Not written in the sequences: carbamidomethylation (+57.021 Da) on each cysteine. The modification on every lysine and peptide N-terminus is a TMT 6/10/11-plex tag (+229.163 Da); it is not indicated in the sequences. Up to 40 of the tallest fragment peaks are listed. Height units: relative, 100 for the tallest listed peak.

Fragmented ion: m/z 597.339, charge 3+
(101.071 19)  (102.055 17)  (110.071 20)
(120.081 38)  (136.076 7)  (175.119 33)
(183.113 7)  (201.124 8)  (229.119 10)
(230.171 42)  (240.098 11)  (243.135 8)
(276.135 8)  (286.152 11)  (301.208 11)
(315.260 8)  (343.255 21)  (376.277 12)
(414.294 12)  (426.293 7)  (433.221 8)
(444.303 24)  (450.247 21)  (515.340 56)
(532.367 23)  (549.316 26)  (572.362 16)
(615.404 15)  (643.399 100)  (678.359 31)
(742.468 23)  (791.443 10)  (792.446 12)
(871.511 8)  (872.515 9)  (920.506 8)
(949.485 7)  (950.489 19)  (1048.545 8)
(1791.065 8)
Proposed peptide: LTAQVEQLEVFQR
Confidence in the match: firm
Elemental formula: C77[13C]4H133N20[15N]O24; Monoisotopic mass: 1788.9937 Da; Share of listed intensity explained: 75%; Bond coverage: 11 of 12; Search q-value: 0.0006; Organism: Homo sapiens; Measured neutral mass: 1788.995 Da
Ions assigned:
m/z 175.119: y1
m/z 450.247: y3
m/z 549.316: y4
m/z 678.359: y5
m/z 791.443: y6
m/z 1048.545: y8
m/z 343.255: b1
m/z 444.303: b2
m/z 515.340: b3
m/z 643.399: b4
m/z 742.468: b5
m/z 871.511: b6
m/z 286.152: y2-NH3
m/z 433.221: y3-NH3
m/z 426.293: b2-H2O
m/z 315.260: a1
m/z 615.404: a4
m/z 201.124: int VE-CO
m/z 229.119: int VE
m/z 243.135: int LE
m/z 276.135: int FQ
m/z 101.071: immonium Q
m/z 102.055: immonium E
m/z 120.081: immonium F
m/z 230.171: cleaved tag

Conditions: The specimen is from Homo sapiens. Sample conditions: strain: iPSC line with NKX2-1 GFP and SFTPC tdTomato reporters; material: iPSC-derived alveolar epithelial type 2 cells; genotype: doxycycline-inducible KRAS G12D in AAVS1; extract: whole proteome; tmt mix: doxycycline vs vehicle. enzyme=trypsin. The spectra were recorded on Q Exactive HF-X. Note that fragments of known charge are reported as if singly charged.